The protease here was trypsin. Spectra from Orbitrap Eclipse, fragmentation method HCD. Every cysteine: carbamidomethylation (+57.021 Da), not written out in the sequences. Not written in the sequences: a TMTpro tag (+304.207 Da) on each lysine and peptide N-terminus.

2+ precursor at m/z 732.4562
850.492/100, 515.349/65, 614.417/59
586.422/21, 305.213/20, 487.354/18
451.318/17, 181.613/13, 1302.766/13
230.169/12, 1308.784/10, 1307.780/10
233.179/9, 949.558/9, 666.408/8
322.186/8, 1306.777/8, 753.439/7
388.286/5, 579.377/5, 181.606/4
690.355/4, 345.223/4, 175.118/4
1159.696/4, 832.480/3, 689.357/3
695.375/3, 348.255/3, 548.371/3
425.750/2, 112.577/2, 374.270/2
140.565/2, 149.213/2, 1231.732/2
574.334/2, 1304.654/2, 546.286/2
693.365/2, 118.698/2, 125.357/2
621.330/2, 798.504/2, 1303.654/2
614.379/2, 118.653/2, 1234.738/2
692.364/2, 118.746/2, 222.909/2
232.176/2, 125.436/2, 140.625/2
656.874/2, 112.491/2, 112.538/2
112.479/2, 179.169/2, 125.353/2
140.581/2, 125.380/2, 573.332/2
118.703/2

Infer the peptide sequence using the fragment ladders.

The uncharged mass of the precursor at m/z 732.4562 (2+) is 1462.898 Da.

y series, reading in from the C-terminus, initial value water plus a proton (19.018):
y1 451.318: +432.300 = K(+304.21)
y2 579.377: +128.059 = Q
y3 666.408: +87.031 = S
y4 753.439: +87.031 = S
y5 850.492: +97.053 = P
y6 949.558: +99.066 = V
From the final y ion to the full peptide (MH+): 514.35 = a gap that may be L/I + P, after taking off the terminal +304.21 (this step gives no order)

Beginning at a proton (1.007), read the b ions from the N-terminus:
b2 515.349: +514.342 = a gap that may be L/I + P, after taking off the terminal +304.21 (this step gives no order)
b3 614.417: +99.068 = V
b5 798.504: +184.087 = a gap that may be P + S (this step gives no order)
What remains between the final b ion and the whole peptide (MH+, less water)? 647.39 = residues left unassigned

From these steps alone: (514.342 Da)VPSSQK.

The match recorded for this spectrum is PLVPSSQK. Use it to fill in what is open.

514.342 Da is (tmtpro)-PL, whose residues add up to 514.344.
Its calculated mass is 1462.900 Da, and the precursor gives 1462.898.

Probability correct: 0.99
Marked peaks:
- y1, 451.318
- y2, 579.377
- y3, 666.408
- y4, 753.439
- y5, 850.492
- y5^2+, 425.750
- y6, 949.558
- b2, 515.349
- b3, 614.417
- b5, 798.504
- y5-H2O, 832.480
- a1, 374.270
- a2, 487.354
- a3, 586.422
- tag ion, 305.213